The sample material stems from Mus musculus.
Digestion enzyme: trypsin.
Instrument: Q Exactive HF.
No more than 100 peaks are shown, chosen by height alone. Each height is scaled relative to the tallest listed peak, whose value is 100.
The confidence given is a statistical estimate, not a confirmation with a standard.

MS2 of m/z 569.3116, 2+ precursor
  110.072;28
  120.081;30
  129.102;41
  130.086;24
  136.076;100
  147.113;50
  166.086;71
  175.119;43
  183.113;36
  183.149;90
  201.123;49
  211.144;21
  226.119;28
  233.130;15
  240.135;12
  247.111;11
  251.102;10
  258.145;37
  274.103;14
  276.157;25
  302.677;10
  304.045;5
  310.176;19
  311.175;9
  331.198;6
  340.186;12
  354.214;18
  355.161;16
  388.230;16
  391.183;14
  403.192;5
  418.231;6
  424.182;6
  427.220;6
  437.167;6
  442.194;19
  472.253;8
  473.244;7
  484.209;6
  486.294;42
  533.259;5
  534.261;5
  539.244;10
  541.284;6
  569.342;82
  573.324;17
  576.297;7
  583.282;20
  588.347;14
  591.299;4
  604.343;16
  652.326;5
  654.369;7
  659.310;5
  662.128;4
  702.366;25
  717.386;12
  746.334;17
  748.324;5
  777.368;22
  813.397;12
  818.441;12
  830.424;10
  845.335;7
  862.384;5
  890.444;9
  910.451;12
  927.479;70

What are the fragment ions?
| m/z | ion |
|---|---|
| 129.102 | y1-H2O |
| 130.086 | y1-NH3 |
| 147.113 | y1 |
| 183.149 | a2 |
| 211.144 | b2 |
| 258.145 | y2-H2O |
| 276.157 | y2 |
| 340.186 | int. PIE |
| 355.161 | int. PQE |
| 427.220 | int. ESPI |
| 442.194 | int. PQES |
| 486.294 | y4 |
| 539.244 | int. PQESP |
| 573.324 | y5 |
| 652.326 | b6 |
| 702.366 | y6 |
| 813.397 | y7-NH3 |
| 830.424 | y7 |
| 910.451 | y8-NH3 |
| 927.479 | y8 |

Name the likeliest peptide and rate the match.
PLPQESPIEK 99%

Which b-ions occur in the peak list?
b2 and b6.

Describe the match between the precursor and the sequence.
The calculated m/z is 569.3111, so the error is +0.8 ppm.

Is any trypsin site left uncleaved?
It has none.